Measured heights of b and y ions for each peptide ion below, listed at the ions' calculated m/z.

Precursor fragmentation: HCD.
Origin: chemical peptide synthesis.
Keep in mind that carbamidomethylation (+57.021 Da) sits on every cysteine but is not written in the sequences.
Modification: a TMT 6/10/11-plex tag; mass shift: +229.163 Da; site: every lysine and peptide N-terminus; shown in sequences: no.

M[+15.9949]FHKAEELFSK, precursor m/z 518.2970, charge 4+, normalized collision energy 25
232.158 ... 7 (y2++)
305.692 ... 17 (y3++)
331.170 ... 4 (b3++)
340.202 ... 9 (b4+++)
362.234 ... 2 (y4++)
363.881 ... 9 (b5+++)
376.276 ... 23 (y1)
406.895 ... 23 (b6+++)
449.909 ... 88 (b7+++)
463.308 ... 90 (y2)
487.604 ... 100 (b8+++)
509.799 ... 4 (b4++)
536.627 ... 24 (b9+++)
545.318 ... 3 (b5++)
565.637 ... 6 (b10+++)
609.839 ... 5 (b6++)
610.376 ... 53 (y3)
674.360 ... 27 (b7++)
705.424 ... 3 (y8++)
723.460 ... 9 (y4)
730.902 ... 33 (b8++)
804.436 ... 4 (b9++)
852.503 ... 5 (y5)
981.545 ... 2 (y6)
1052.583 ... 2 (y7)

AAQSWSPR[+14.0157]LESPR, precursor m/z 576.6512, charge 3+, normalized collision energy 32
175.119 ... 37 (y1)
272.172 ... 22 (y2)
301.207 ... 22 (b1)
359.204 ... 73 (y3)
372.244 ... 18 (b2)
434.754 ... 23 (y7++)
478.270 ... 9 (y8++)
488.246 ... 22 (y4)
500.303 ... 42 (b3)
564.312 ... 20 (b8++)
571.309 ... 100 (y9++)
587.335 ... 89 (b4)
601.330 ... 50 (y5)
614.825 ... 24 (y10++)
620.854 ... 7 (b9++)
678.855 ... 12 (y11++)
685.375 ... 100 (b10++)
714.373 ... 47 (y12++)
728.891 ... 91 (b11++)
773.414 ... 25 (b5)
777.417 ... 21 (b12++)
860.446 ... 33 (b6)

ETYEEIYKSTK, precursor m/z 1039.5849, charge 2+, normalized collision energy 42
359.213 ... 79 (b1)
376.276 ... 45 (y1)
460.260 ... 52 (b2)
477.323 ... 23 (y2)
542.842 ... 5 (y5++)
564.355 ... 39 (y3)
599.384 ... 7 (y6++)
623.324 ... 26 (b3)
663.905 ... 4 (y7++)
752.366 ... 55 (b4)
881.409 ... 100 (b5)
921.613 ... 20 (y4)
994.493 ... 34 (b6)
1084.677 ... 19 (y5)
1157.556 ... 15 (b7)
1197.761 ... 9 (y6)
1326.803 ... 6 (y7)

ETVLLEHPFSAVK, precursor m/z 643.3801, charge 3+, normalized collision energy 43
359.213 ... 16 (b1)
376.276 ... 60 (y1)
439.271 ... 2 (y6++)
460.260 ... 33 (b2)
475.344 ... 31 (y2)
526.303 ... 8 (b7++)
546.381 ... 21 (y3)
559.329 ... 80 (b3)
633.413 ... 47 (y4)
648.363 ... 2 (b9++)
672.413 ... 100 (b4)
780.482 ... 26 (y5)
785.497 ... 50 (b5)
877.534 ... 28 (y6)
914.540 ... 42 (b6)
1051.599 ... 2 (b7)

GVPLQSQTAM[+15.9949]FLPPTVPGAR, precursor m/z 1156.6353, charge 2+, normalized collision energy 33
175.119 ... 8 (y1)
287.192 ... 27 (b1)
303.178 ... 2 (y3)
386.260 ... 97 (b2)
400.230 ... 49 (y4)
483.313 ... 3 (b3)
499.299 ... 7 (y5)
596.397 ... 15 (b4)
600.346 ... 2 (y6)
697.399 ... 10 (y7)
724.456 ... 27 (b5)
794.452 ... 100 (y8)
811.488 ... 7 (b6)
907.536 ... 12 (y9)
939.546 ... 8 (b7)
964.009 ... 2 (y18++)
1040.594 ... 7 (b8)
1054.604 ... 7 (y10)
1111.631 ... 8 (b9)
1201.640 ... 2 (y11)
1258.666 ... 2 (b10)
1272.677 ... 2 (y12)
1373.725 ... 3 (y13)
1405.735 ... 3 (b11)
1518.819 ... 7 (b12)
1588.815 ... 2 (y15)
1927.011 ... 2 (y18)

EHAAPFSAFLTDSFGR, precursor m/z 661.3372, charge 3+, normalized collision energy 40
175.119 ... 12 (y1)
232.140 ... 4 (y2)
248.639 ... 30 (b2++)
284.158 ... 32 (b3++)
319.677 ... 34 (b4++)
359.213 ... 22 (b1)
368.203 ... 7 (b5++)
379.209 ... 5 (y3)
441.737 ... 5 (b6++)
466.241 ... 52 (y4)
485.253 ... 4 (b7++)
496.272 ... 56 (b2)
567.309 ... 64 (b3)
581.268 ... 12 (y5)
638.346 ... 100 (b4)
682.315 ... 31 (y6)
795.400 ... 22 (y7)
882.467 ... 2 (b6)
942.468 ... 17 (y8)
969.499 ... 2 (b7)
1013.505 ... 8 (y9)
1040.536 ... 2 (b8)
1100.537 ... 14 (y10)
1247.605 ... 5 (y11)
1344.658 ... 2 (y12)

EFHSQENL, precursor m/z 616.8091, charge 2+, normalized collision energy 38
132.102 ... 6 (y1)
246.145 ... 11 (y2)
359.213 ... 51 (b1)
365.690 ... 69 (b4++)
429.719 ... 65 (b5++)
494.240 ... 67 (b6++)
506.281 ... 100 (b2)
551.262 ... 22 (b7++)
590.278 ... 2 (y5)
643.340 ... 99 (b3)
730.372 ... 44 (b4)
858.431 ... 11 (b5)
987.473 ... 6 (b6)

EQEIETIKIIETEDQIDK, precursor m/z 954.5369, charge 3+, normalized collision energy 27
359.213 ... 13 (b1)
376.276 ... 100 (y1)
487.271 ... 7 (b2)
491.303 ... 20 (y2)
604.387 ... 13 (y3)
616.314 ... 11 (b3)
715.419 ... 34 (b8++)
732.445 ... 53 (y4)
771.961 ... 58 (b9++)
828.503 ... 66 (b10++)
847.472 ... 17 (y5)
858.441 ... 9 (b5)
893.024 ... 49 (b11++)
895.519 ... 15 (y11++)
943.548 ... 20 (b12++)
1002.585 ... 12 (y13++)
1008.069 ... 20 (b13++)
1065.583 ... 82 (b14++)
1077.562 ... 17 (y7)
1123.648 ... 13 (y15++)
1129.612 ... 10 (b15++)
1186.154 ... 11 (b16++)
1206.605 ... 16 (y8)
1243.667 ... 80 (b17++)
1252.199 ... 9 (y17++)
1319.689 ... 12 (y9)

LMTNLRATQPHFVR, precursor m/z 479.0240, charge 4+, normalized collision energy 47
175.119 ... 100 (y1)
274.187 ... 22 (y2)
279.661 ... 13 (y4++)
343.254 ... 71 (b1)
421.256 ... 64 (y3)
474.295 ... 39 (b2)
479.789 ... 29 (b6++)
515.307 ... 7 (b7++)
558.315 ... 30 (y4)
565.831 ... 14 (b8++)
575.342 ... 23 (b3)
629.861 ... 9 (b9++)
655.367 ... 21 (y5)
689.385 ... 22 (b4)
802.469 ... 10 (b5)
955.511 ... 5 (y8)

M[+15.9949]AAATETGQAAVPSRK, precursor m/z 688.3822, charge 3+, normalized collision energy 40
266.692 ... 1 (y2++)
358.734 ... 30 (y4++)
376.276 ... 45 (y1)
377.206 ... 15 (b1)
408.269 ... 8 (y5++)
443.787 ... 10 (y6++)
448.243 ... 11 (b2)
479.306 ... 11 (y7++)
519.280 ... 13 (b3)
532.377 ... 3 (y2)
543.335 ... 8 (y8++)
571.846 ... 30 (y9++)
590.317 ... 17 (b4)
619.409 ... 4 (y3)
622.370 ... 39 (y10++)
686.891 ... 31 (y11++)
691.365 ... 11 (b5)
716.462 ... 100 (y4)
737.415 ... 28 (y12++)
772.933 ... 32 (y13++)
808.452 ... 44 (y14++)
815.530 ... 25 (y5)
820.407 ... 23 (b6)
843.970 ... 61 (y15++)
886.567 ... 38 (y6)
957.604 ... 42 (y7)
978.476 ... 7 (b8)
1085.663 ... 13 (y8)
1106.535 ... 3 (b9)
1142.684 ... 35 (y9)
1177.572 ... 1 (b10)
1243.732 ... 28 (y10)
1248.609 ... 3 (b11)
1372.775 ... 15 (y11)
1473.822 ... 18 (y12)
1544.859 ... 8 (y13)
1615.896 ... 6 (y14)

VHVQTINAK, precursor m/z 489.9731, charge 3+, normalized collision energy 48
233.652 ... 18 (b2++)
283.187 ... 4 (b3++)
329.239 ... 63 (b1)
347.216 ... 7 (b4++)
376.276 ... 22 (y1)
447.313 ... 16 (y2)
466.298 ... 100 (b2)
561.356 ... 20 (y3)
565.366 ... 19 (b3)
674.440 ... 3 (y4)
693.424 ... 3 (b4)
775.488 ... 1 (y5)

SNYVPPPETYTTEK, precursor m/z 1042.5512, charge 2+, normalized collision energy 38
317.202 ... 11 (b1)
376.276 ... 20 (y1)
431.245 ... 41 (b2)
505.318 ... 9 (y2)
594.308 ... 100 (b3)
599.314 ... 2 (y8++)
606.366 ... 12 (y3)
647.840 ... 20 (y9++)
693.377 ... 48 (b4)
696.366 ... 5 (y10++)
707.414 ... 14 (y4)
790.430 ... 2 (b5)
870.477 ... 8 (y5)
971.525 ... 9 (y6)
1100.567 ... 3 (y7)
1197.620 ... 16 (y8)
1294.673 ... 21 (y9)
1391.726 ... 26 (y10)